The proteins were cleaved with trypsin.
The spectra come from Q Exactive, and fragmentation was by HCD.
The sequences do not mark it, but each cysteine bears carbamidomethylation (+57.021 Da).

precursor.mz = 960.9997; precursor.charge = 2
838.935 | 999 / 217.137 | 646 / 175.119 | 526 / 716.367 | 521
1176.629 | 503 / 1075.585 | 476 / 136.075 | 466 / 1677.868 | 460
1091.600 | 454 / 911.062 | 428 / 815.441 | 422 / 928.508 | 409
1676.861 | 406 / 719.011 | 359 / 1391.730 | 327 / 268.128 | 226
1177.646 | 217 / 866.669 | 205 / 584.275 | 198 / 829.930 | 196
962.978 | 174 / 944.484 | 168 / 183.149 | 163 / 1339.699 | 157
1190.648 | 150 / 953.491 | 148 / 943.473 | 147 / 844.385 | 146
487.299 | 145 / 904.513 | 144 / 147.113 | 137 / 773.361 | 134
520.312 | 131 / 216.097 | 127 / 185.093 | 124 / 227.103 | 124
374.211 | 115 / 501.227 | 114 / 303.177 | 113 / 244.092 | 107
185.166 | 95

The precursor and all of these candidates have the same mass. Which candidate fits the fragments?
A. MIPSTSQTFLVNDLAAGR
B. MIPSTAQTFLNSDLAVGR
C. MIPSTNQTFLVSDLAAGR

A: MIPSTSQTFLVNDLAAGR. Looking at matched b and y ions, we get 12 for A, 5 for B and 7 for C.

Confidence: confident
Fragment ions: y1 = 175.119, internal PS = 185.093, internal SQ = 216.097, a2 = 217.137, y3 = 303.177, y4 = 374.211, y5 = 487.299, internal PSTSQ = 501.227, y7 = 716.367, y8 = 815.441, y16-H2O^2 = 829.930, y16^2 = 838.935, y9 = 928.508, y10 = 1075.585, y11 = 1176.629, y13 = 1391.730, y16 = 1676.861, y16+i = 1677.868